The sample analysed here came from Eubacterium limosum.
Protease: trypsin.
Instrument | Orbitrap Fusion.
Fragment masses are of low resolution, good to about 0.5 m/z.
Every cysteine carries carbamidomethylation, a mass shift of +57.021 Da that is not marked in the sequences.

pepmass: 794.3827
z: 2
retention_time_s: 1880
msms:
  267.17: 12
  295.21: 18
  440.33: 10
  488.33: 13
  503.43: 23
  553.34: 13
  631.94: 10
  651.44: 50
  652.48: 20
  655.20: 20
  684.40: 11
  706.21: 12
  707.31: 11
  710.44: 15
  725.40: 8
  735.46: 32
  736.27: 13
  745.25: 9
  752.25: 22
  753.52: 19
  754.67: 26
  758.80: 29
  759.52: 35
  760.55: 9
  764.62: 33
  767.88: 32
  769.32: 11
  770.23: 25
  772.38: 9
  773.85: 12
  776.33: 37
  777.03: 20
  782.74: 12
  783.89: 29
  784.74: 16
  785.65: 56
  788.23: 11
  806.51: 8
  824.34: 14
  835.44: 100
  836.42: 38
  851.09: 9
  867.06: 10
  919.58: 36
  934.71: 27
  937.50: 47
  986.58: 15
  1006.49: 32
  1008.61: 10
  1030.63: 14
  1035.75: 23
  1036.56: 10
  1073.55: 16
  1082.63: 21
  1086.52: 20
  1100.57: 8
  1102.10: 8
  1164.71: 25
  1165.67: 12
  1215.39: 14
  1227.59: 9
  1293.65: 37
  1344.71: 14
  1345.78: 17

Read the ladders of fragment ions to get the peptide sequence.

Since the precursor at m/z 794.3827 has charge 2+, its neutral mass is 1586.751 Da.

With water plus a proton (19.018) as the starting point, the y ladder from the C-terminus reads:
y? 488.33: +469.31 = a gap, not read here
y? 651.44: +163.11 = Y
y? 764.62: +113.18 = L/I
y? 835.44: +70.82 = A
y? 934.71: +99.27 = V
y? 1035.75: +101.04 = T
y? 1164.71: +128.96 = E
y? 1293.65: +128.94 = E
Whole peptide (MH+) minus the last y ion: 294.11 = a gap that could be F + F, or F + M(+15.99), or M + Y, or M(+15.99) + M(+15.99)

b ladder, read from the N-terminal end, beginning with a proton (1.007):
b2 295.21: +294.20 = a gap that could be F + F, or F + M(+15.99), or M + Y, or M(+15.99) + M(+15.99)
b4 553.34: +258.13 = perhaps E + E
b6 753.52: +200.18 = a gap that could be A + E, or L/I + S, or T + V
b7 824.34: +70.82 = A
b8 937.50: +113.16 = L/I
b9 1100.57: +163.07 = Y
b11 1344.71: +244.14 = a gap that could be D + E, or F + P, or L/I + M, or M(+15.99) + P
What is left from the last b ion to MH+ less water: 225.04 = a gap that could be K/Q + P

Putting the steps together: (294.20 Da)EETVALY(244.14 Da)(225.04 Da). This is not a full sequence. L = Leu or Ile.

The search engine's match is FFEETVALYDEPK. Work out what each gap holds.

The gap of 294.20 is FF, calculated 294.137.
The gap of 244.14 is DE, calculated 244.070.
The gap of 225.04 is PK, calculated 225.148.
Calculated mass 1586.750 Da; observed 1586.751 Da.

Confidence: 0.99
Annotation: 267.17 is a2, 295.21 is b2, 488.33 is y4, 553.34 is b4, 651.44 is y5, 652.48 is y5 13C, 735.46 is b6-H2O, 736.27 is b6-H2O 13C, 753.52 is b6, 764.62 is y6, 785.65 is precursor-H2O 2+, 806.51 is b7-H2O, 824.34 is b7, 835.44 is y7, 836.42 is y7 13C, 919.58 is b8-H2O, 934.71 is y8, 937.50 is b8, 1035.75 is y9, 1036.56 is y9 13C, 1082.63 is b9-H2O, 1100.57 is b9, 1164.71 is y10, 1165.67 is y10 13C, 1293.65 is y11, 1344.71 is b11